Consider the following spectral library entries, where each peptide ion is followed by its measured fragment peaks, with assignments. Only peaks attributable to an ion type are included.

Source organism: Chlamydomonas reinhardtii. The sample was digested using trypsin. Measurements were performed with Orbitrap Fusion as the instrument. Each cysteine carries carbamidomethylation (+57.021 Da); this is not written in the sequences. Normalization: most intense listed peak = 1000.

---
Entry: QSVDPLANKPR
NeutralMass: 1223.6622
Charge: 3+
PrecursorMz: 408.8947
msms:
- [398.246, 1000, "y7++"]
- [585.345, 989, "y5+"]
- [86.097, 784, "immonium L/I"]
- [514.309, 475, "y4+"]
- [412.182, 443, "b4-H2O+"]
- [698.431, 177, "y6+"]
- [455.758, 146, "y8++"]
- [272.171, 134, "y2+"]
- [509.232, 127, "b5-H2O+"]
- [101.072, 119, "a1+"]
- [257.656, 106, "y4++"]
- [400.268, 100, "y3+"]
- [349.716, 97, "y6++"]
Conf.: confident